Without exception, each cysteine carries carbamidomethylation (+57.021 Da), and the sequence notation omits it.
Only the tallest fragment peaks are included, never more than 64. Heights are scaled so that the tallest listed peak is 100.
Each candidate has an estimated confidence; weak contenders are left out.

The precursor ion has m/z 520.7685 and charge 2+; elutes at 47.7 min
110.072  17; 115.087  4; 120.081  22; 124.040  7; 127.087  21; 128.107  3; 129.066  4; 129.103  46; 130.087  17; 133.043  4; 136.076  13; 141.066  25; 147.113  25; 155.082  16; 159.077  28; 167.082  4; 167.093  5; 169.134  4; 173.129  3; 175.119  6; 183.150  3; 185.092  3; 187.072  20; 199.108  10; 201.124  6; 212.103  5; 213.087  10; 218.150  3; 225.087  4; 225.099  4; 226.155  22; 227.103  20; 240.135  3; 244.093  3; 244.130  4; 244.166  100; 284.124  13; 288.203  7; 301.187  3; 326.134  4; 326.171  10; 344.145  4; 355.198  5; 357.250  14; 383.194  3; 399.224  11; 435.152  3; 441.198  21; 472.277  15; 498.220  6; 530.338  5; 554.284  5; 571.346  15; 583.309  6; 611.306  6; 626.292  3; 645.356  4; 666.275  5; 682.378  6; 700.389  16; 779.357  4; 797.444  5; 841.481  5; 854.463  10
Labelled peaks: y1 (147.113) | y2 (244.166) | y3 (357.250) | y4 (472.277) | y5 (571.346) | y6 (700.389) | y7 (797.444) | y7^2 (399.224) | y8 (854.463) | b2 (187.072) | b3 (244.093) | y1-18 (129.103) | y1-17 (130.087) | y2-18 (226.155) | y6-18 (682.378) | b7-18 (666.275) | b8-18 (779.357) | a2 (159.077) | int GP-28 (127.087) | int GP (155.082) | int PE-28 (199.108) | int PE (227.103) | int EGP (284.124) | int EVD-18 (326.134) | int PEV (326.171) | int EVD (344.145) | int GPEV (383.194) | int PEVD (441.198) | int PEVDI (554.284)
Best match: GEGPEVDIPK
Estimated confidence: 99%
Chemical formula: C45H73N11O17 | Monoisotopic mass: 1039.5186 Da | Precursor error: +3.7 ppm | Bonds covered: 8 of 9 | From protein: AHNAK nucleoprotein (Ahnak, E9Q616) | Protein's organism: Mus musculus | Measured neutral mass: 1039.522 Da | Residues the ladder does not order: G1-E2

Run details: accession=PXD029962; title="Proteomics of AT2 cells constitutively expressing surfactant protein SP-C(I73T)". Source species: Mus musculus. Sample details: strain: C57BL/6J; material: isolated lung alveolar type 2 cells; genotype: wild type (WT/CreERT). Proteins were cut into peptides with trypsin. The measurements used Q Exactive HF as the mass spectrometer and HCD for fragmentation.